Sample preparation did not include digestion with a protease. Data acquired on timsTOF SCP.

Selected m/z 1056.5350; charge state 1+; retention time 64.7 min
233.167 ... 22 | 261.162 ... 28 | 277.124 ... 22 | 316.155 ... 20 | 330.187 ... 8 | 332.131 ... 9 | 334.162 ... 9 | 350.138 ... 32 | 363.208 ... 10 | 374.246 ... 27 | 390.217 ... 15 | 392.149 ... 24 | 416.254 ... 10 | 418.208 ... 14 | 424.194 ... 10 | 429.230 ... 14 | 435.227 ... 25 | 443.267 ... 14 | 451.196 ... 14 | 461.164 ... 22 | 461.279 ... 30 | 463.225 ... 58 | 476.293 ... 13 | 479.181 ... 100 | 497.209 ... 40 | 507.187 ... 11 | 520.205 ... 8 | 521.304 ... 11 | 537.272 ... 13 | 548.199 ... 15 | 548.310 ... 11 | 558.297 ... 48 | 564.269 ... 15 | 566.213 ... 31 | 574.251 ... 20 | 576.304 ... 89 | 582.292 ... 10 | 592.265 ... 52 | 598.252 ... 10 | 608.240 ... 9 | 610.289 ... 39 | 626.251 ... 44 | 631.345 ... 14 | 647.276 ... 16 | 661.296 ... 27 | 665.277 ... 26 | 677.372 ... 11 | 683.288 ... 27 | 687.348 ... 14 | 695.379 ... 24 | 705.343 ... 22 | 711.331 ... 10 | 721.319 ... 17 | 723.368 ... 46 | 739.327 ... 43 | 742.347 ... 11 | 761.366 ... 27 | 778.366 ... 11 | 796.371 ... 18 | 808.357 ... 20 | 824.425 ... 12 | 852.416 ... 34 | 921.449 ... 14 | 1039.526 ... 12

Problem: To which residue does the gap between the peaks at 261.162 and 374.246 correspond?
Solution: A difference of 113.084 is observed; it matches leucine or isoleucine (L/I), residue mass 113.084.

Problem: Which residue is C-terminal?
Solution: V, valine.

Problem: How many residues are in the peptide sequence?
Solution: The peptide is 9 residues long.

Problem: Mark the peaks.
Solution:
| m/z | ion |
|---|---|
| 233.167 | a2 |
| 261.162 | b2 |
| 316.155 | y3-H2O |
| 334.162 | y3 |
| 350.138 | SDF internal |
| 374.246 | b3 |
| 392.149 | DFE internal |
| 429.230 | IISD internal |
| 443.267 | b4-H2O |
| 461.279 | b4 |
| 463.225 | y4-H2O |
| 479.181 | SDFE internal |
| 548.310 | a5 |
| 558.297 | b5-H2O |
| 576.304 | b5 |
| 665.277 | y6-H2O |
| 683.288 | y6 |
| 695.379 | a6 |
| 723.368 | b6 |
| 778.366 | y7-H2O |
| 796.371 | y7 |
| 824.425 | a7 |
| 852.416 | b7 |
| 921.449 | b8-H2O |

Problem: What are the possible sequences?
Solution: FIISDFESV (near certain)

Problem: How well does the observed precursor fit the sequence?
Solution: Calculated m/z 1056.5248 implies an error of +9.7 ppm.